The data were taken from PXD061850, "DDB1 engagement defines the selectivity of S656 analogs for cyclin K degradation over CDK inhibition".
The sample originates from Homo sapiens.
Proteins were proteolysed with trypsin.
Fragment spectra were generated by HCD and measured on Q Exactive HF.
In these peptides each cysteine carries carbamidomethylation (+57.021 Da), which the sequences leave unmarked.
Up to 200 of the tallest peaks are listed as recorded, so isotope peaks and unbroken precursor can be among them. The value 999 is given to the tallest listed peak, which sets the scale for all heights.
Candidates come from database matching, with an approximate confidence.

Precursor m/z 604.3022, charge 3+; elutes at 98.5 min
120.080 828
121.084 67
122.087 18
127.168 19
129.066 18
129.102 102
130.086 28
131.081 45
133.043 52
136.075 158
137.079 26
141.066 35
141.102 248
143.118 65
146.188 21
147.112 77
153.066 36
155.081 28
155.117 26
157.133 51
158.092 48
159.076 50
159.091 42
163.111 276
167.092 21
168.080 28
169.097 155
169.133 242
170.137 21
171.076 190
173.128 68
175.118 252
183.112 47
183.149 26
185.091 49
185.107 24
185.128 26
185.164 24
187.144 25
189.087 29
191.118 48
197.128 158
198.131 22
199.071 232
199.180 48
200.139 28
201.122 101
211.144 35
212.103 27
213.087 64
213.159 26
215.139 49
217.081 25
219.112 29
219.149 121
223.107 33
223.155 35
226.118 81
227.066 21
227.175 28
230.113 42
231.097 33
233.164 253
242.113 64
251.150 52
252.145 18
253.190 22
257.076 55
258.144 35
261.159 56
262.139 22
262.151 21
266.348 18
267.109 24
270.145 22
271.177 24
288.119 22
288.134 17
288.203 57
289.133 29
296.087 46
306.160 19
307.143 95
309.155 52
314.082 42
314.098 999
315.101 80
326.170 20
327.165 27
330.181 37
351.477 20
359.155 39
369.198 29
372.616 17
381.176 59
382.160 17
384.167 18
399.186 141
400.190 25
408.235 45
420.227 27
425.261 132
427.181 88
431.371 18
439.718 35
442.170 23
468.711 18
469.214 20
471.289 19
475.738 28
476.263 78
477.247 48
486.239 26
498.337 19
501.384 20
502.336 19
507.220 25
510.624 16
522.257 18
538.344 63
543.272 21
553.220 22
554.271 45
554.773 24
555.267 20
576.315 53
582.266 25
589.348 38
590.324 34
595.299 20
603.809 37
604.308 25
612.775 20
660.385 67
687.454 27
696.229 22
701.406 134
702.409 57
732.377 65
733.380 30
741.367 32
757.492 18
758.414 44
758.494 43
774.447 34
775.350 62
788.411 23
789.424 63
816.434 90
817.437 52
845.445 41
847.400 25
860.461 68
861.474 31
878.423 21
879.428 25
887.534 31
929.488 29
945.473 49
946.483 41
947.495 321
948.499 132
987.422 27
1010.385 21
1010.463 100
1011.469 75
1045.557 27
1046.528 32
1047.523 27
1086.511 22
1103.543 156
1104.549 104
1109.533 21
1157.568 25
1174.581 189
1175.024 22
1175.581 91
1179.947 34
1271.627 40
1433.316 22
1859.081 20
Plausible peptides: {"(+26)-GDDLLPAGTEDYIHIR": "90%"}
Calculated monoisotopic mass: 1809.8897 Da | Error: -2.7 ppm | Cleavages seen: 14 of 15 | Order not shown by the fragments: G1-D2
Peak identities:
ion	m/z
y1	175.118
y2	288.203
y3	425.261
y4	538.344
y5	701.406
y6	816.434
y7	945.473
y8	1046.528
y9	1103.543
y10	1174.581
y11	1271.627
b2	199.071
b3	314.098
b4	427.181
y1-NH3	158.092
y2-NH3	271.177
y3-NH3	408.235
y4-NH3++	261.159
y9-NH3	1086.511
y9-H2O++	543.272
b3-H2O	296.087
b5-H2O	522.257
a2	171.076
a4	399.186
AGT-H2O internal	212.103
PAG internal	226.118
AGT internal	230.113
GTE internal	288.119
PAGT internal	327.165
AGTE internal	359.155
imm. Y	136.075
imm. Y M+1	137.079
b3 M+1	315.101
a4 M+1	400.190
y5 M+1	702.409
y6 M+1	817.437
y7 M+1	946.483
y8 M+1	1047.523
y9 M+1	1104.549
y10 M+1	1175.581